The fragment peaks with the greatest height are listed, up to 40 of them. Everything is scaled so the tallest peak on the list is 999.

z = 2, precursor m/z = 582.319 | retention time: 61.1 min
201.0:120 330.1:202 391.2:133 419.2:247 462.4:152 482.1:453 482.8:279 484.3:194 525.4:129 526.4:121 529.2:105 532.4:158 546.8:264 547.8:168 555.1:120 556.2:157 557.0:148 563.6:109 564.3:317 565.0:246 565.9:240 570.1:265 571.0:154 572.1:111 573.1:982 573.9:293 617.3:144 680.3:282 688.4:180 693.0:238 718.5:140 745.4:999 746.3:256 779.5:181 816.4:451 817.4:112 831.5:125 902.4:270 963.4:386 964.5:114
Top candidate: LSFAGADLEIK - 99%
Elemental formula: C53H86N12O17; Calculated monoisotopic mass: 1162.6234 Da; Bond coverage: 5 of 10; Stretches of unproven order: L1-S2, D7-K11
Marked peaks: 201.0 (b(2)); 330.1 (b(3)-H2O); 391.2 (a(4)); 419.2 (b(4)); 482.1 (y(9)²⁺); 484.3 (y(4)-H2O); 529.2 (b(6)-H2O); 573.1 (prec-H2O²⁺); 617.3 (y(5)); 688.4 (y(6)); 745.4 (y(7)); 746.3 (y(7) isotope); 816.4 (y(8)); 817.4 (y(8) isotope); 963.4 (y(9)); 964.5 (y(9) isotope)

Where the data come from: Protein digestion was performed with trypsin. Note that fragmentation was by CID. Low-resolution MS/MS; allow 0.5 m/z on fragment masses.